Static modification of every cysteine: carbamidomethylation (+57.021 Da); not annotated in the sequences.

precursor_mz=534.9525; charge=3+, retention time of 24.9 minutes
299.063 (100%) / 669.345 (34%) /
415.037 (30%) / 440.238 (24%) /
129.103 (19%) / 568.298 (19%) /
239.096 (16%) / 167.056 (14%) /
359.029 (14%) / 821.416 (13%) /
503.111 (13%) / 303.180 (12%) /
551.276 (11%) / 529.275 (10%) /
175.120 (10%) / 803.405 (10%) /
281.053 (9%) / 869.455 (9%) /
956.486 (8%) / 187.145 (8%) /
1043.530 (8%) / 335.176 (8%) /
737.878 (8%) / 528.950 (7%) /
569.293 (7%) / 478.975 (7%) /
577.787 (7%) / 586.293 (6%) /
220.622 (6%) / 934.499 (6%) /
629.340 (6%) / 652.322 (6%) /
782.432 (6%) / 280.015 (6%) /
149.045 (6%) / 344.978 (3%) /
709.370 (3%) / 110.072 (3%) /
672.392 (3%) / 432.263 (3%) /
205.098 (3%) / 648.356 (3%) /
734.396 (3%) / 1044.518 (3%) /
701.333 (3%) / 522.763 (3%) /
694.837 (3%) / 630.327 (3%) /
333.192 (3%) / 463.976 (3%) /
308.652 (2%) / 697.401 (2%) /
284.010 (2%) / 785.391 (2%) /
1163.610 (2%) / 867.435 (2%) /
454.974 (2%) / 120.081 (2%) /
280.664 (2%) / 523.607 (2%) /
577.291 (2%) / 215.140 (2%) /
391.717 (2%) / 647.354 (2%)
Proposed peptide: KGFVQSSSLTQHQR
Estimated probability: 0.99
Alternatives: none in contention
Molecular formula: C68H111N23O22
Theoretical neutral mass: 1601.8274 Da
Share of listed intensity explained: 50%
Cleavages seen: 13 of 13
Protein's organism: Homo sapiens
Precursor neutral mass: 1601.836 Da
Order not shown by the fragments: none
Ions assigned:
y5: 669.35
y3: 440.24
y4: 568.30
b8: 821.42
y2: 303.18
y4-NH3: 551.28
p-NH3+++: 529.28
y1: 175.12
b8-H2O: 803.41
y7: 869.46
y8: 956.49
internal-LT-CO: 187.15
y9: 1043.53
y5++: 335.18
y13++: 737.88
p-H2O+++: 528.95
y10-NH3++: 577.79
y10++: 586.29
y3++: 220.62
b9: 934.50
b6-H2O: 629.34
y5-NH3: 652.32
y6: 782.43
y12++: 709.37
immonium H: 110.07
b4: 432.26
internal-GF: 205.10
b7: 734.40
b6-NH3: 630.33
b3: 333.19
b11: 1163.61
immonium F: 120.08
b5++: 280.66
y10-H2O++: 577.29
internal-LT: 215.14
y6++: 391.72
b6: 647.35

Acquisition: Species: Homo sapiens. Method used for fragmentation: HCD.